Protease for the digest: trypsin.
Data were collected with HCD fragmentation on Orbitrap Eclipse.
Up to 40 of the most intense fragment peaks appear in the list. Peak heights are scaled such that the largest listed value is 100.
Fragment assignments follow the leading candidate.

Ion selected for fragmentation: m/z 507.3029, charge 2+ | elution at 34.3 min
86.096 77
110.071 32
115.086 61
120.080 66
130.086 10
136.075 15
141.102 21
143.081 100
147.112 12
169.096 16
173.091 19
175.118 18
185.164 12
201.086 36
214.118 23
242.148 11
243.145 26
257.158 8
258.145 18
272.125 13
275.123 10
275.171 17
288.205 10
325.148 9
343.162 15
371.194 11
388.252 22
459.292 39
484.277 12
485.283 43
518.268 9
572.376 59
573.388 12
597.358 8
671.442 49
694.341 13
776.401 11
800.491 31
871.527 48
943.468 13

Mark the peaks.
147.112 y1 +K, 275.171 y2 +Q, 388.252 y3 +L, 459.292 y4 +A, 572.376 y5 +L, 671.442 y6 +V, 800.491 y7 +E, 871.527 y8 +A, 143.081 b2 +AA, 214.118 b3 +A, 343.162 b4 +E, 130.086 y1-17, 258.145 y2-17, 325.148 b4-18, 115.086 a2, 173.091 internal AE-28, 201.086 internal AE, 242.148 internal LQ, 272.125 internal AAE, 371.194 internal AAEV, 86.096 imm L/I

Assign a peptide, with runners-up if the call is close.
#1 AAAEVLALQK - secure, 99%

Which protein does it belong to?
Glucose-6-phosphate isomerase 1, chloroplastic (PGI1, Q8H103), residues 528 to 537 (shared; other genes: 2).

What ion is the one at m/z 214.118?
Identity of m/z 214.118: b3 - the first 3 residues (AAA), charge 1+.

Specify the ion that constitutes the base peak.
The annotation at m/z 143.081 is b2, which stands for the first 2 residues (AA), charge 1+.

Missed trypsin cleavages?
No missed sites.